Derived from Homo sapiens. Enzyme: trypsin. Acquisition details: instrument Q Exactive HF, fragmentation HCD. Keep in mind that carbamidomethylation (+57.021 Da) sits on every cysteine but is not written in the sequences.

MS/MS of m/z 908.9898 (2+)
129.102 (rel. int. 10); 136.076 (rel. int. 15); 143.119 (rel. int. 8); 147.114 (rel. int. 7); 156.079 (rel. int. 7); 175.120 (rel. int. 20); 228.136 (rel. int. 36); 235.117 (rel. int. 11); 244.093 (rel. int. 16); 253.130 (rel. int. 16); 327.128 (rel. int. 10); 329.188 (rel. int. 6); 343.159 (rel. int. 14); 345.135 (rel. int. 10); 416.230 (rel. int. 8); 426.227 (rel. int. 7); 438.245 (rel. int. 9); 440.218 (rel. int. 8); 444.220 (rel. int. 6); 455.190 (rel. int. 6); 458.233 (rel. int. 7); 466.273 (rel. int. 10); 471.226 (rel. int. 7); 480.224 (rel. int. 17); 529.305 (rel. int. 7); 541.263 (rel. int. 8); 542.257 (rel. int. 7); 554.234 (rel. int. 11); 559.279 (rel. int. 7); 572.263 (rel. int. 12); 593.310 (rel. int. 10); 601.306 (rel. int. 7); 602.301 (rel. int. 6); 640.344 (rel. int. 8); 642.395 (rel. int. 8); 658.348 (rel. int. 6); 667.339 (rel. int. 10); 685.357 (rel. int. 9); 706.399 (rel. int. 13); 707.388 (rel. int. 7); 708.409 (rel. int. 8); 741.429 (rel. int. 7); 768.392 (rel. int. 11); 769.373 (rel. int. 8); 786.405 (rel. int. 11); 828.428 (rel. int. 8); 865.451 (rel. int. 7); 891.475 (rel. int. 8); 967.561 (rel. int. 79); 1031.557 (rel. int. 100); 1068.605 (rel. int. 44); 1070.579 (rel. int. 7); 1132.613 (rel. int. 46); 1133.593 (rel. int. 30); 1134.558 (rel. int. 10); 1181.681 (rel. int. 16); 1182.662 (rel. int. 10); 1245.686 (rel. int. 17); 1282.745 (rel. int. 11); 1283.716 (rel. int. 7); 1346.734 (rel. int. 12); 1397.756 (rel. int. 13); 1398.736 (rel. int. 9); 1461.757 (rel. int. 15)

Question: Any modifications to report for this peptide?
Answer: The answer is yes: oxidation on M16.

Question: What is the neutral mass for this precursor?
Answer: 1815.965 Da, obtained as 2 × (m/z − 1.00728).

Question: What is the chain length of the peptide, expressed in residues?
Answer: The peptide has 17 residues.

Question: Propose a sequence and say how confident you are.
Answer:
1. GAVQDTLTPEVLLSAM(+15.99)R	99%

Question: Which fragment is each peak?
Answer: y1 = 175.120, y4 = 480.224, y5 = 593.310, y6 = 706.399, y9 = 1031.557, y10 = 1132.613, y11 = 1245.686, y12 = 1346.734, y13 = 1461.757, b3 = 228.136, b5 = 471.226, b6 = 572.263, b7 = 685.357, b8 = 786.405, y4-CH4SO = 416.230, y6-CH4SO = 642.395, y9-CH4SO = 967.561, y10-CH4SO = 1068.605, y12-CH4SO = 1282.745, b7-H2O = 667.339, b8-H2O = 768.392, b8-NH3 = 769.373, b9-H2O = 865.451

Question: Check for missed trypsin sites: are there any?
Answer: Missed cleavages: none.

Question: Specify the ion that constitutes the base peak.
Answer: m/z 1031.557: y9, the last 9 residues (PEVLLSAMR), charge 1+.

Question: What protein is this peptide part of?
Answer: Solute carrier family 22 member 12 (SLC22A12, Q96S37), residues 309 to 325.